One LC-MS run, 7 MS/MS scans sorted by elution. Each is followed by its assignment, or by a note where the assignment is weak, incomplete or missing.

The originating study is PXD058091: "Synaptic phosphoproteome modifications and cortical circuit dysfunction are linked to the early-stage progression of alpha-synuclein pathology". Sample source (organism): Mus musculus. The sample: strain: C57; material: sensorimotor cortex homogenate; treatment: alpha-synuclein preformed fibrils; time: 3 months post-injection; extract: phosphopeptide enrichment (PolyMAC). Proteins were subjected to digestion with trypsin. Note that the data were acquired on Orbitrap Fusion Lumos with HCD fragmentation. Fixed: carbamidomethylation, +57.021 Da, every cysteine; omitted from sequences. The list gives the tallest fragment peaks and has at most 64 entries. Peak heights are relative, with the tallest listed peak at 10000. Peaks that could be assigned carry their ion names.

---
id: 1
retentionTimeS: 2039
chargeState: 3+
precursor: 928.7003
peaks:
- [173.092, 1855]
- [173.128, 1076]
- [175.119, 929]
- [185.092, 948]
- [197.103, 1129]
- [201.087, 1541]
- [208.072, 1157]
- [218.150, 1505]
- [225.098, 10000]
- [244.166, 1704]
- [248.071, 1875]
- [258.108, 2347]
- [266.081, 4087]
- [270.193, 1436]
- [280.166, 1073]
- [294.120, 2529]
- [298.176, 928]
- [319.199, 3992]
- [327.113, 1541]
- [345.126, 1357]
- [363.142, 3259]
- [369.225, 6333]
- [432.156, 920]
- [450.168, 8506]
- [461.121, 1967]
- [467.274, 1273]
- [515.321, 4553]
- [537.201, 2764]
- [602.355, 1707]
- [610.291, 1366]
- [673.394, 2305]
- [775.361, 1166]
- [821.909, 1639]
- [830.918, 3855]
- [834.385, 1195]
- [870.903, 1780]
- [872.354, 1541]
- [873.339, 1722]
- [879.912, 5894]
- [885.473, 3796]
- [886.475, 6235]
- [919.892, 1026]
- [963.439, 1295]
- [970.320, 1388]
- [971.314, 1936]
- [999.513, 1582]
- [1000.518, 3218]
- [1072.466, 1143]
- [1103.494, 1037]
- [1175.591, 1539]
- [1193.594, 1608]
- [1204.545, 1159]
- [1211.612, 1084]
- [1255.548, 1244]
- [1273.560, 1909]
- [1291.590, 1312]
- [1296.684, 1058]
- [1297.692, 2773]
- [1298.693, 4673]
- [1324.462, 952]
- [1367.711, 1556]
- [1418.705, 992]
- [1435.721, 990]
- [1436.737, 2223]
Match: none found

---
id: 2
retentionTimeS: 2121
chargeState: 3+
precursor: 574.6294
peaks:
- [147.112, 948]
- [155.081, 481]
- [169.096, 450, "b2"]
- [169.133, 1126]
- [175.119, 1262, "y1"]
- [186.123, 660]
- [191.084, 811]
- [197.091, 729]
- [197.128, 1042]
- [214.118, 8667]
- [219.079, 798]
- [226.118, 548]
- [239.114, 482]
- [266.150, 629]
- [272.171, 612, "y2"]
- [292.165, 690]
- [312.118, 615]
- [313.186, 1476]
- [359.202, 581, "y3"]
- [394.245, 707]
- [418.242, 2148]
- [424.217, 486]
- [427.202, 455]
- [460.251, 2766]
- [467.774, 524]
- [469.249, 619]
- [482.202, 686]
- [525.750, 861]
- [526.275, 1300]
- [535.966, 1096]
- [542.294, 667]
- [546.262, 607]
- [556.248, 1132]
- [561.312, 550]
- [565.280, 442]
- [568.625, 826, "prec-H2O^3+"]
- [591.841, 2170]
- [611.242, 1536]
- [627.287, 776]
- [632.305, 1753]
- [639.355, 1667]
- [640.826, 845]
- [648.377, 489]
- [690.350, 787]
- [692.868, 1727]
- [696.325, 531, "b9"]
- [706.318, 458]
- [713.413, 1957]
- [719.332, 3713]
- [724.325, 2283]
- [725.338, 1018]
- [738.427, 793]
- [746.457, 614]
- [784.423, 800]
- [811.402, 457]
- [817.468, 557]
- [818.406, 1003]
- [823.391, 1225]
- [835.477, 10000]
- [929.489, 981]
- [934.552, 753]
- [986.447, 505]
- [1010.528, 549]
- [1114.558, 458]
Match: APATSGPGGTGPRGQASPR, probability 0.75 or something else, probability 0.25
Probably mixed in: VNVPVIGGHAGK, charge 2, m/z 574.33; its peaks: 147.112 y1, 214.118 b2, 313.186 b3, 469.249 y5, 526.275 y6, 639.355 y7, 738.427 y8, 835.477 y9

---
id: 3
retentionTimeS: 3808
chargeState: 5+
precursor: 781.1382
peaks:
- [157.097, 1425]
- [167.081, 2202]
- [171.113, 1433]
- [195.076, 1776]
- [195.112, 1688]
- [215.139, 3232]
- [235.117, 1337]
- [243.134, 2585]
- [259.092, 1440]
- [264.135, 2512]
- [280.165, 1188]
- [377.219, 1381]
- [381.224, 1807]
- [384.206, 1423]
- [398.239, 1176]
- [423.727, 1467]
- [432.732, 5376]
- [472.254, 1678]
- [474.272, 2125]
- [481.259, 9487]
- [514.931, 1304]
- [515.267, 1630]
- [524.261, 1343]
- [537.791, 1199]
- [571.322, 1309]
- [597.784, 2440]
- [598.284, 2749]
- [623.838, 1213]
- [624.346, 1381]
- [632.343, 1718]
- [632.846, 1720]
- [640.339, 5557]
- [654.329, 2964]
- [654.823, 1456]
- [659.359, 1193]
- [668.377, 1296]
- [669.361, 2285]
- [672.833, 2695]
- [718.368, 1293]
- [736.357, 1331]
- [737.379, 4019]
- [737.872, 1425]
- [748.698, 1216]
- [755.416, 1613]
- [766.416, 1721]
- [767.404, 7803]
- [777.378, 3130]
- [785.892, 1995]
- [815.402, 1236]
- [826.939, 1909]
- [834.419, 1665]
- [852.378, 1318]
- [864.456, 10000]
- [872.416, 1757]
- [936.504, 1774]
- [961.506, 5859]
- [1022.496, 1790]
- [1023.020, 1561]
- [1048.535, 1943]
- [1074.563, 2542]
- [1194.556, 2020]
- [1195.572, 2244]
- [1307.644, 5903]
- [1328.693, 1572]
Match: unidentified

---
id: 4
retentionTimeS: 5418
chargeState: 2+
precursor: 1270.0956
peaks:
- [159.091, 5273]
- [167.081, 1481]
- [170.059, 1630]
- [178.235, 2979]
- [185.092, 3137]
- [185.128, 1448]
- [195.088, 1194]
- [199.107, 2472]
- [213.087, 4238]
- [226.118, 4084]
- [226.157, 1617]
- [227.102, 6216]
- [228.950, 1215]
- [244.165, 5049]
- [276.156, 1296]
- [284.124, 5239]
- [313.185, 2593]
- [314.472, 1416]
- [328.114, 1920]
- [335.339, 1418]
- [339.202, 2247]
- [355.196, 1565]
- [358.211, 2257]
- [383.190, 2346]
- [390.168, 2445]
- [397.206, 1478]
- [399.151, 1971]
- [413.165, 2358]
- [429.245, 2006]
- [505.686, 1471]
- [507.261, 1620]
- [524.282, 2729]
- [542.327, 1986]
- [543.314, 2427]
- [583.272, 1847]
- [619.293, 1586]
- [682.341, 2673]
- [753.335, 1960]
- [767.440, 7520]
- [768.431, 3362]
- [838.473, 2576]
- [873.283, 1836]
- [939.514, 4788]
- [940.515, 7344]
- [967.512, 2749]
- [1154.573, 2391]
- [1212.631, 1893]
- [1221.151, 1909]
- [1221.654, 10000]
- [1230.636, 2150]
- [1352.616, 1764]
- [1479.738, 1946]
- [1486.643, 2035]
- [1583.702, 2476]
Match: not identified

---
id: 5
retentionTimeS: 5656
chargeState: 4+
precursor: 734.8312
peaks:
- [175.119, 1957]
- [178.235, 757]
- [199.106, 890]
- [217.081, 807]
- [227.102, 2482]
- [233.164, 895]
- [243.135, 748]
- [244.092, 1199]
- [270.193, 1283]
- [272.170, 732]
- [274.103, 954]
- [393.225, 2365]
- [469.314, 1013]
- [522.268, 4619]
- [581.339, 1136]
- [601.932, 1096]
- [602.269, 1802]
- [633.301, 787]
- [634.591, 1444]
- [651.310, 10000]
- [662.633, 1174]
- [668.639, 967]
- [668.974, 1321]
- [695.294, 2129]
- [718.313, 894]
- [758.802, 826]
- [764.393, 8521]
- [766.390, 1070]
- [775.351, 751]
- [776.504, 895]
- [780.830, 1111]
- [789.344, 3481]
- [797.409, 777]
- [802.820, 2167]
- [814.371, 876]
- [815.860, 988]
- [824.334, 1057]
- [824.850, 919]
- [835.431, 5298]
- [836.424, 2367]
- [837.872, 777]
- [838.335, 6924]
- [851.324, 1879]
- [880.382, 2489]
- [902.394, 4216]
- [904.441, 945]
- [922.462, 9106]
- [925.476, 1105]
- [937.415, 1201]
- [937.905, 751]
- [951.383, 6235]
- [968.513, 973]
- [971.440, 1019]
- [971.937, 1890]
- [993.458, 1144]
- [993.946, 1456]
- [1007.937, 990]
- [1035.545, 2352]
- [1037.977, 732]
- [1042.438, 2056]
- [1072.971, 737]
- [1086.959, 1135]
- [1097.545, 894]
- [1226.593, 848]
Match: none found

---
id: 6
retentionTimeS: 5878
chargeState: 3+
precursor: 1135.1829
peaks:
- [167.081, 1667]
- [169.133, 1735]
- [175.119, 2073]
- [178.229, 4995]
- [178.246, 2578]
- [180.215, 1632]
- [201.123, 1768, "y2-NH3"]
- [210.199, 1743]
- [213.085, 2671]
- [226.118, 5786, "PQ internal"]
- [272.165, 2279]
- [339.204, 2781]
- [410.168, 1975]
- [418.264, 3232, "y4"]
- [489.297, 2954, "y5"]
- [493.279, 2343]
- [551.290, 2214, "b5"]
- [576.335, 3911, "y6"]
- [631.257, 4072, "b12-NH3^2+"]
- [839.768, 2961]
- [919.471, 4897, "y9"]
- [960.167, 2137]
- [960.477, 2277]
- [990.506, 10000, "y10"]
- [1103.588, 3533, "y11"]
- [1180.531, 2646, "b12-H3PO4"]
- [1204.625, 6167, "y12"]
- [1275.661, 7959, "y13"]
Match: HLSNVSS(+79.97)TGSIDMVDS(+79.97)PQLATLADEVSASLAK, probability 0.15 or HLSNVSSTGS(+79.97)IDMVDS(+79.97)PQLATLADEVSASLAK, probability 0.15 or HLSNVS(+79.97)STGSIDMVDS(+79.97)PQLATLADEVSASLAK, probability 0.15 or HLS(+79.97)NVSSTGSIDMVDS(+79.97)PQLATLADEVSASLAK, probability 0.10 or something else, probability 0.45
These differ only in where the modification sits.

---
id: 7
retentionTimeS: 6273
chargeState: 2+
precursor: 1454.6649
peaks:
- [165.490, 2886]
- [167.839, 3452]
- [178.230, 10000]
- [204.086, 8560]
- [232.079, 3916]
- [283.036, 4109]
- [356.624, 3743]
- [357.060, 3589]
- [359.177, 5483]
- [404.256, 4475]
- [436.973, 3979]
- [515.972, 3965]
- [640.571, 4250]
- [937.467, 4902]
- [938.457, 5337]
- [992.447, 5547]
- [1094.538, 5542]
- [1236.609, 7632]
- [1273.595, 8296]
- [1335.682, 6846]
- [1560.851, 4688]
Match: no confident match